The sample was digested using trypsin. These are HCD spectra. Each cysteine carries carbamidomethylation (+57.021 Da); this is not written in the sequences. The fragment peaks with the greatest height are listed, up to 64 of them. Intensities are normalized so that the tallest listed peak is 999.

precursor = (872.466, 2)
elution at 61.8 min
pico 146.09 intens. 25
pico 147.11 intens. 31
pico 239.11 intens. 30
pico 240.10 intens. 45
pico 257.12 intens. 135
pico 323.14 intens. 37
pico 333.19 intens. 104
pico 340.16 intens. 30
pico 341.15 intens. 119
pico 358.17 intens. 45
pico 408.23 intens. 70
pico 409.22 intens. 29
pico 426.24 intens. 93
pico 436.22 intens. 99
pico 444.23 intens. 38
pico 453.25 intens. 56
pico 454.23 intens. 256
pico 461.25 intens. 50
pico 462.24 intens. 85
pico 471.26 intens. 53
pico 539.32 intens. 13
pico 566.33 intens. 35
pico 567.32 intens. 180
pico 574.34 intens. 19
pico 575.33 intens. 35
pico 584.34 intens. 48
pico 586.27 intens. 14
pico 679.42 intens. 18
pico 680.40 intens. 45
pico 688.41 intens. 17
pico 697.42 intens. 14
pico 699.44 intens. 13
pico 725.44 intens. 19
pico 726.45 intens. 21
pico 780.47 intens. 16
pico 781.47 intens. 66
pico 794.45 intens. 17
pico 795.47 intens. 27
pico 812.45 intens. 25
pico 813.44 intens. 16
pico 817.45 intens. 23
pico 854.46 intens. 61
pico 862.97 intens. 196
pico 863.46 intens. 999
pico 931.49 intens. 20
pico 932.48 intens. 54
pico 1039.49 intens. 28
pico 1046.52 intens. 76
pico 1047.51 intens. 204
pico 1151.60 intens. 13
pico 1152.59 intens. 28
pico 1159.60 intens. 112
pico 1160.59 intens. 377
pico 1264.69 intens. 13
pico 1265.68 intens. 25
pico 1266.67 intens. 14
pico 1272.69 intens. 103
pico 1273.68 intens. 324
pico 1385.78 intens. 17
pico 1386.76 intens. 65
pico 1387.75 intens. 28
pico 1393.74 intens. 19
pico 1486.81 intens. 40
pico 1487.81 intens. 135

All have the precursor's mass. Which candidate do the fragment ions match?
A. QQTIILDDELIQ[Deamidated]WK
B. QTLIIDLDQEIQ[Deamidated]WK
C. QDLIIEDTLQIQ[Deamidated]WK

A
Matched b and y ion counts: 18 for A, 4 for B and 5 for C.

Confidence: very strong
Marked peaks: 147.11 y1, 239.11 b2-H2O, 240.10 b2-NH3, 257.12 b2, 333.19 y2, 340.16 b3-H2O, 341.15 b3-NH3, 358.17 b3, 444.23 y3-H2O, 453.25 b4-H2O, 454.23 b4-NH3, 462.24 y3, 471.26 b4, 566.33 b5-H2O, 567.32 b5-NH3, 575.33 y4, 584.34 b5, 679.42 b6-H2O, 680.40 b6-NH3, 688.41 y5, 697.42 b6, 794.45 b7-H2O, 812.45 b7, 817.45 y6, 863.46 prec-H2O++, 932.48 y7, 1039.49 b9-NH3, 1047.51 y8, 1151.60 b10-H2O, 1152.59 b10-NH3, 1160.59 y9, 1264.69 b11-H2O, 1265.68 b11-NH3, 1273.68 y10, 1386.76 y11, 1393.74 b12-H2O, 1487.81 y12